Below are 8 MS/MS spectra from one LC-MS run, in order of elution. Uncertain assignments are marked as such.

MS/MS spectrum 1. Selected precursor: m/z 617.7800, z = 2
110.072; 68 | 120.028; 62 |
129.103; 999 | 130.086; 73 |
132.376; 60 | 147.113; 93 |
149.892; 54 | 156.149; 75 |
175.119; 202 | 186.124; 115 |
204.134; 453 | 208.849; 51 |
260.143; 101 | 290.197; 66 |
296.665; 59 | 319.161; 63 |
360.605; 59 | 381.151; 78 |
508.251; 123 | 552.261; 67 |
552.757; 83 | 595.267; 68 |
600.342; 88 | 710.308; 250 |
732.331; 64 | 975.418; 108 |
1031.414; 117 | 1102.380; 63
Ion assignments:
mz,ion
147.11,y1 +K
204.13,y2 +G
319.16,y3 +D
595.27,y5 +EF
732.33,y6 +H
975.42,y8 +EN
552.26,y9^2+ +K
260.14,b2 +MK
129.10,y1-H2O
130.09,y1-NH3
186.12,y2-H2O
381.15,internal-ENH
110.07,imm H
Peptide call: MKENHEFDGK, 99%
Molecular formula: C52H79N15O18S
Monoisotopic mass: 1233.5448 Da
Precursor error: +0.5 ppm

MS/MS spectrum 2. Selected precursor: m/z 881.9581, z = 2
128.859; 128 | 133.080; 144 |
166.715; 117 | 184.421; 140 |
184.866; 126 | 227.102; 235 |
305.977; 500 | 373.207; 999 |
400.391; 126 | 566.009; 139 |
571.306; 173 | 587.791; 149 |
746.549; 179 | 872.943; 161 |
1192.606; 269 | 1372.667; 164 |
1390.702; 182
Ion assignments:
mz,ion
373.21,y3 +PEK
571.31,y5 +PT
1192.61,b10
1390.70,b12 +PT
587.79,b10-H2O^2+
872.94,prec-H2O^2+
227.10,internal-PE
Peptide call: LRLEHEQASQPTPEK, 60%

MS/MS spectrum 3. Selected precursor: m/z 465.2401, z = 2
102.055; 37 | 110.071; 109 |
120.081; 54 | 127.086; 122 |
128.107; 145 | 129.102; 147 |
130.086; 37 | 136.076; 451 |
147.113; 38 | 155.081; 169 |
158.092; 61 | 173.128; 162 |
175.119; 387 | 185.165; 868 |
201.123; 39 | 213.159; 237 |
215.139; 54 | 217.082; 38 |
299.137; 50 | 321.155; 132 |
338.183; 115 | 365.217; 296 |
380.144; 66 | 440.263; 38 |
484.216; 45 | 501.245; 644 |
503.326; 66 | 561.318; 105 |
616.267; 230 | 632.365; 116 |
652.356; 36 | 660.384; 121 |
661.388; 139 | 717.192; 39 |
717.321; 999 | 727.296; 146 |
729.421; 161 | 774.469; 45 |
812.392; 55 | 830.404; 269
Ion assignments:
mz,ion
175.12,y1 +R
338.18,y2 +Y
501.25,y3 +Y
616.27,y4 +D
717.32,y5 +T
830.40,y6 +L
213.16,b2 +VL
158.09,y1-NH3
321.16,y2-NH3
484.22,y3-NH3
812.39,y6-H2O
185.17,a2
215.14,internal-LT
217.08,internal-TD
380.14,internal-TDY
136.08,imm Y
Peptide call: VLTDYYR, 99%
Molecular formula: C43H64N10O13
Monoisotopic mass: 928.4654 Da
Precursor error: +0.2 ppm

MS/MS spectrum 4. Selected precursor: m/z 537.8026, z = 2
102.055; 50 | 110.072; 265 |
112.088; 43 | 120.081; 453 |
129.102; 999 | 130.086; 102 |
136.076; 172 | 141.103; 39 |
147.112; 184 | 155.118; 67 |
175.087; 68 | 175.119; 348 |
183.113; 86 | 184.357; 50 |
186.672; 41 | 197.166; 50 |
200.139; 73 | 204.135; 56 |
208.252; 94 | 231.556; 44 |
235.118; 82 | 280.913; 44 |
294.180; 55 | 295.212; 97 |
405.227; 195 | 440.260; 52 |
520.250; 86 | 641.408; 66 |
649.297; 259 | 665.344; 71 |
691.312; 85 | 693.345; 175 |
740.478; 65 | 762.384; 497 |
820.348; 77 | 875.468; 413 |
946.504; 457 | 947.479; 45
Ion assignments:
mz,ion
175.12,y1 +R
405.23,y3 +MV
520.25,y4 +D
649.30,y5 +E
762.38,y6 +L
875.47,y7 +I
946.50,y8 +A
200.14,b2 +KA
183.11,b2-NH3
295.21,b3-H2O
102.06,imm E
112.09,imm R-NH3
Peptide call: KAILEDMVR, 99%
Molecular formula: C46H83N13O14S
Monoisotopic mass: 1073.5903 Da
Precursor error: +0.3 ppm

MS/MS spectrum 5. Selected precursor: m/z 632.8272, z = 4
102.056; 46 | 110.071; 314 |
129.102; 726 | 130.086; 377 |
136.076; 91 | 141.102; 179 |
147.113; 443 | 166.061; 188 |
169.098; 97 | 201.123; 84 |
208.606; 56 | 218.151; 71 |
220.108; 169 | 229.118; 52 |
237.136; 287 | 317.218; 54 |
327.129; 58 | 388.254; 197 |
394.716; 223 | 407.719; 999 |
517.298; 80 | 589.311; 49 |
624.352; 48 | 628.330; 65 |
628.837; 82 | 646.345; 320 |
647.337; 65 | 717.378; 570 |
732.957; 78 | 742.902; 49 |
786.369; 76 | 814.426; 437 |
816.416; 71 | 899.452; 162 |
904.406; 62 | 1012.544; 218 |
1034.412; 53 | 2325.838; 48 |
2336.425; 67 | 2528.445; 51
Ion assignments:
mz,ion
147.11,y1 +K
317.22,y3 +GL
388.25,y4 +A
517.30,y5 +E
646.35,y6 +E
717.38,y7 +A
814.43,y8 +P
407.72,y8^2+
786.37,b8
899.45,b9 +I
1012.54,b10 +I
628.33,b12^2+ +KD
129.10,y1-H2O
130.09,y1-NH3
327.13,b4-H2O
141.10,internal-PA-CO
169.10,internal-PA
201.12,internal-DI-CO
229.12,internal-DI
102.06,imm E
628.84,b12^2+ iso1
Peptide call: AGSEQKGQIIKDIDSGSPAEEAGLK, 90%
Molecular formula: C106H178N30O41
Monoisotopic mass: 2527.2766 Da
Precursor error: +1.2 ppm

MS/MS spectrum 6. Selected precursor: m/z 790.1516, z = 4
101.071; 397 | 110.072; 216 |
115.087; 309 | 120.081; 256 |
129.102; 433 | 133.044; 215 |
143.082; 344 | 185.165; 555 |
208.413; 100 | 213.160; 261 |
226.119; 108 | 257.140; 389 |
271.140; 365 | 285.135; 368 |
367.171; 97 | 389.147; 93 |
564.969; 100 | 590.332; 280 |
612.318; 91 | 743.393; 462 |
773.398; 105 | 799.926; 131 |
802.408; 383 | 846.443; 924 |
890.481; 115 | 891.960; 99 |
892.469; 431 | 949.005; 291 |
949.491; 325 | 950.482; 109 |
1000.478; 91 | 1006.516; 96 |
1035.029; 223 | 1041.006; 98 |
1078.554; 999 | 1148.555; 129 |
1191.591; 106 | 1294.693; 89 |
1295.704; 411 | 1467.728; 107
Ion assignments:
mz,ion
590.33,y4
802.41,y6 +PD
949.49,y7 +F
1191.59,y9 +EL
846.44,y14^2+
143.08,b2 +AA
271.14,b3 +Q
1078.55,b12
129.10,y1-H2O
115.09,a2
226.12,internal-PGA
367.17,internal-GAHT
389.15,internal-C[+57.0215]LD
101.07,imm Q
110.07,imm H
120.08,imm F
133.04,imm C(cam)
Peptide call: AAQIGAHTLSGAC[+57.0215]LDPGAFKELFPDWKEK, 90%
Molecular formula: C143H217N37O42S
Monoisotopic mass: 3156.5703 Da
Precursor error: +2.2 ppm

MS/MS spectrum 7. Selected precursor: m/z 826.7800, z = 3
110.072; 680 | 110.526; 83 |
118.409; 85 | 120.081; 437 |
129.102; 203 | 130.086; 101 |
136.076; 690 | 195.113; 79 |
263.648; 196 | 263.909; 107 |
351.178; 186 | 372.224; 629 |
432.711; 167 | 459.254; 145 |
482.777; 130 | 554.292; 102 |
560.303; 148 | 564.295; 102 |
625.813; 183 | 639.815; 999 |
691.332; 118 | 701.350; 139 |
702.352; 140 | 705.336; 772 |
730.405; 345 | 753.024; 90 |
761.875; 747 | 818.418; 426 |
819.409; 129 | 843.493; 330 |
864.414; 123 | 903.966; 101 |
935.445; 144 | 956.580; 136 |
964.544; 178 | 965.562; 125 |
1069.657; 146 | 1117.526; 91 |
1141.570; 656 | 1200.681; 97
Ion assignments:
mz,ion
372.22,y4
459.25,y5 +S
560.30,y6 +T
730.41,y8 +GI
843.49,y9 +L
956.58,y10 +I
1069.66,y11 +L
1141.57,b10
639.82,b11^2+ +H
705.34,b12^2+ +M
761.88,b13^2+ +L
818.42,b14^2+ +I
129.10,y1-H2O
130.09,y1-NH3
110.07,imm H
Peptide call: LARDEGWLAEHMLILGITSPAGK, 90%
Molecular formula: C111H180N30O32S
Monoisotopic mass: 2477.3101 Da
Precursor error: +3.3 ppm

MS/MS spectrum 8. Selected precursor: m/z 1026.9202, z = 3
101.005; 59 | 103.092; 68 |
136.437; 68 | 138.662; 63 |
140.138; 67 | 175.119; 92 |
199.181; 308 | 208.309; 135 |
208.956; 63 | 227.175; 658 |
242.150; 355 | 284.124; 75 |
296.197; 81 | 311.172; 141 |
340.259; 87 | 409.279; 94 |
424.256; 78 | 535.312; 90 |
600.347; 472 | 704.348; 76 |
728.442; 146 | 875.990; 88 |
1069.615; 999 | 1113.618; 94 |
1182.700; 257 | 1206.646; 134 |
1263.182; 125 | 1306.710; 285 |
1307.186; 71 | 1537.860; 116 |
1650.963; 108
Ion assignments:
mz,ion
175.12,y1 +R
600.35,y5
728.44,y6 +K
1069.62,y9 +PMI
535.31,y9^2+
1182.70,y10 +L
1650.96,y14
227.18,b2 +LL
340.26,b3 +L
199.18,a2
242.15,internal-LQ
Peptide call: LLLQSIGESAMSVVLNQLLPMIKPVTQR, 90%
Molecular formula: C137H240N36O39S2
Monoisotopic mass: 3077.7345 Da
Precursor error: +1.4 ppm

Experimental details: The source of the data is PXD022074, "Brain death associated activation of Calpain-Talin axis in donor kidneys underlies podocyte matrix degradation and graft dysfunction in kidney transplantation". The sample material stems from Homo sapiens. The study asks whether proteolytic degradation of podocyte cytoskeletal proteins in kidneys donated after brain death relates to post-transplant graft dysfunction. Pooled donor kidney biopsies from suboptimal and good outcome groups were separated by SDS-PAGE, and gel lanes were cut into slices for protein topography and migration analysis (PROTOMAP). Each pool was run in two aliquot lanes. Digest: trypsin. Acquisition was done on Q Exactive HF.